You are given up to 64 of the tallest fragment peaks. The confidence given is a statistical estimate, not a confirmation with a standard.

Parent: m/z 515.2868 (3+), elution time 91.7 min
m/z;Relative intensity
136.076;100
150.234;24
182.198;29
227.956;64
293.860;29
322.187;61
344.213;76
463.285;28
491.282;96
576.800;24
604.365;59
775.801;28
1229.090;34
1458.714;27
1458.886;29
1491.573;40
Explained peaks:
136.076	immonium Y
322.187	y2
344.213	b1
463.285	a2
491.282	b2
604.365	b3
ID: [+229.1629]-NFLIYVQDFR (confidence 90%)
Molecular formula: C71[13C]4H111N16[15N]O18; Monoisotopic mass: 1542.8398 Da; Precursor mass error: -0.8 ppm; Explained intensity: 56%; Bond coverage: 4 of 9; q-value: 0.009; Organism: Drosophila melanogaster; Measured neutral mass: 1542.839 Da; Residues whose order the peaks leave open: I4-D8, F9-R10

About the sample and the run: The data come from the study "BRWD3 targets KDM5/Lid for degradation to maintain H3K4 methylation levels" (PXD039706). Organism: Drosophila melanogaster. The sample: material: embryos; time: 18-24 h after egg laying; extract: anti-HA immunoprecipitation; mixed conditions: BRWD3-HA IP and Oregon-R control IP, 3 replicates each. Enzymatic digestion was performed using trypsin. MS/MS on Orbitrap Fusion, fragmentation by HCD.